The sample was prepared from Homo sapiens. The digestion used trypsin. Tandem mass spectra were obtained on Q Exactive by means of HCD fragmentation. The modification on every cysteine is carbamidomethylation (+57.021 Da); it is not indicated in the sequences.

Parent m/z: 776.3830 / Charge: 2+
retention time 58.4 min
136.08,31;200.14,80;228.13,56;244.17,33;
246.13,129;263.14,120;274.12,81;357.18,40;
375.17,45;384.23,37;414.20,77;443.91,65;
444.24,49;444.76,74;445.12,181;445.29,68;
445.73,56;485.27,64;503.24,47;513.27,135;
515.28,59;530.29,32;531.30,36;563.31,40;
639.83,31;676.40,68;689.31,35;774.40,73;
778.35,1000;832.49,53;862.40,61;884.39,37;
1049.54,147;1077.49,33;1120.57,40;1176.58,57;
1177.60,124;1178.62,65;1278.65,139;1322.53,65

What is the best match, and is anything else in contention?
CLTGAGCGVLSSTLR, very high

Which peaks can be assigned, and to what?
  246.13 a2
  274.12 b2
  375.17 b3
  563.31 y5
  639.83 y13²⁺
  676.40 y6
  832.49 y8
  1049.54 y10
  1120.57 y11
  1177.60 y12
  1278.65 y13

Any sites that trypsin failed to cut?
Zero missed sites.

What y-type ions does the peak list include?
y5, y6, y8, y10, y11, y12 and y13.

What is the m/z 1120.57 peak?
m/z: 1120.57 | Ion: y11 | Description: the last 11 residues (AGCGVLSSTLR), charge 1+